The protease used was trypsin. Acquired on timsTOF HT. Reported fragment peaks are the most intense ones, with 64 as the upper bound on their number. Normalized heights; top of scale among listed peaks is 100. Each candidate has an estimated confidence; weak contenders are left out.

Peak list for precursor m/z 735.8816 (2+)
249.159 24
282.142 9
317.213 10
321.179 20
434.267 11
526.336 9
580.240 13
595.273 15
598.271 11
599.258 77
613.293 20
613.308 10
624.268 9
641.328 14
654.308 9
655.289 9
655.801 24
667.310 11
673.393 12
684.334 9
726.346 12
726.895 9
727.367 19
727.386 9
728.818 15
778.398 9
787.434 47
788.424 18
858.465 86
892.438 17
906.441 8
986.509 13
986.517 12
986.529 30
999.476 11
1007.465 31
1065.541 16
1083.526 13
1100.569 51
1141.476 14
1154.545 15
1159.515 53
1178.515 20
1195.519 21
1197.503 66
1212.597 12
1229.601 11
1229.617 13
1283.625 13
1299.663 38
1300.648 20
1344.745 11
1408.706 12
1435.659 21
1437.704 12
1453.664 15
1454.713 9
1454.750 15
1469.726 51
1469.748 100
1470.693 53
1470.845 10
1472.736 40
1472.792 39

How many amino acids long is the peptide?
Number of residues: 14.

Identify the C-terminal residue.
Lysine (K).

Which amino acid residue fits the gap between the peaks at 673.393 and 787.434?
That is a gap of 114.041, so it matches asparagine (N) (residue mass 114.043).

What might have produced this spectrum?
AVAENQANEQVVAK
Match confidence: confident

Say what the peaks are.
858.47 = y8; 1100.57 = y10; 787.43 = y7; 986.53 = y9; 1300.65 = y12; 613.29 = b6; 727.37 = precursor-NH3^2+; 1154.55 = b11; 595.27 = b6-H2O; 1229.62 = y11; 1083.53 = y10-NH3; 1283.63 = y12-NH3; 1212.60 = y11-NH3; 673.39 = y6; 667.31 = b7-NH3; 317.21 = y3; 684.33 = b7

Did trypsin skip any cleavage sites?
No, none.

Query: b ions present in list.
b6, b7 and b11.